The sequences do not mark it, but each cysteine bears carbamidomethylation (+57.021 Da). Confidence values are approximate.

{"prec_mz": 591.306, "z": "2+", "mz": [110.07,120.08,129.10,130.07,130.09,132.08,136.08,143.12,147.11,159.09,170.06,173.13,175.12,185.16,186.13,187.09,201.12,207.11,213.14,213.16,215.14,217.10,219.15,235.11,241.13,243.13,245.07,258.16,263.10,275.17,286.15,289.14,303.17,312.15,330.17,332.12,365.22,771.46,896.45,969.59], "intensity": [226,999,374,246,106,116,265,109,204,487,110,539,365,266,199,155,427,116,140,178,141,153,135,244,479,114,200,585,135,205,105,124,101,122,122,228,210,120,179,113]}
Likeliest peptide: WVAMDTLFAK
Estimated confidence: 90%
Modifications: none
Backbone bonds with an ion: 3 of 9
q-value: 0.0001
Protein match: DNA polymerase (NCU07870, Q7SBT9)
Marked peaks: immonium F 120.08, y1-H2O 129.10, y1-NH3 130.09, y1 147.11, immonium W 159.09, y2-NH3 201.12, a2 258.16, b2 286.15, y3 365.22, y8 896.45

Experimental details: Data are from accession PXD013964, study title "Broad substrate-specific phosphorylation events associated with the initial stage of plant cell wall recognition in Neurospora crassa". This one is from Neurospora crassa. The sample: strain: FGSC 2489; genotype: wild type; medium: Vogel's salts, pre-grown on 2% sucrose; treatment: glucomannodextrins; dose: 2 mM; time: 2 minute. The digest was prepared with trypsin. Spectra from Q Exactive.